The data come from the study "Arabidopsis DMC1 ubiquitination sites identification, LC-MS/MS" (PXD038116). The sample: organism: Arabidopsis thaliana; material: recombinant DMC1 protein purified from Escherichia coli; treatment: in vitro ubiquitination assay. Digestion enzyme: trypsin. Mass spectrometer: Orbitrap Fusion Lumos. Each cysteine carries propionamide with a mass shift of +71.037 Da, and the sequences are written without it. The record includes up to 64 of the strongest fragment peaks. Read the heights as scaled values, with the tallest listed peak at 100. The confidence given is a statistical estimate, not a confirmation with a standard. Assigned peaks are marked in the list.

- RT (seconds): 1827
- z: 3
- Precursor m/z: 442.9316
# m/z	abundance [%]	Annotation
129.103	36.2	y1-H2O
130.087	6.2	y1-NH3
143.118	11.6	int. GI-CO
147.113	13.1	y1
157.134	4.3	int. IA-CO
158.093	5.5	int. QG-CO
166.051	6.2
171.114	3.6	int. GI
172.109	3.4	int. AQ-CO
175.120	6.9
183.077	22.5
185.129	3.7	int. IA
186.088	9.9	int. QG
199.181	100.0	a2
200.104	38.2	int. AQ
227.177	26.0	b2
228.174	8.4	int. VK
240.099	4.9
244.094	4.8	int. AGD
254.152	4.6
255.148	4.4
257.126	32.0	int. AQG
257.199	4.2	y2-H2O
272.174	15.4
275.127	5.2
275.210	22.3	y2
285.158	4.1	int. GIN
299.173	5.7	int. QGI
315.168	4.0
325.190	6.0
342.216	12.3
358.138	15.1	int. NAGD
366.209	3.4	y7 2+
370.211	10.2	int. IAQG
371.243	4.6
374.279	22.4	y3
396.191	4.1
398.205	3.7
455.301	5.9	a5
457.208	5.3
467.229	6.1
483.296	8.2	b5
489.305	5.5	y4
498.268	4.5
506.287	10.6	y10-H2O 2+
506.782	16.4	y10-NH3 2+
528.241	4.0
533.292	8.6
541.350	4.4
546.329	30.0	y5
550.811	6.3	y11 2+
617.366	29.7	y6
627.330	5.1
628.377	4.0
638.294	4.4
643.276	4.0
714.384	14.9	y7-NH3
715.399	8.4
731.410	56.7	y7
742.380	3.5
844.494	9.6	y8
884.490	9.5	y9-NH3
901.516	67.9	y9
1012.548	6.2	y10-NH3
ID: LIAQGINAGDVKK
Confidence: very strong
Could also be: none
Intensity explained: 80%
Bonds covered: 10 of 12
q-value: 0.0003
Order taken from the database: A3-Q4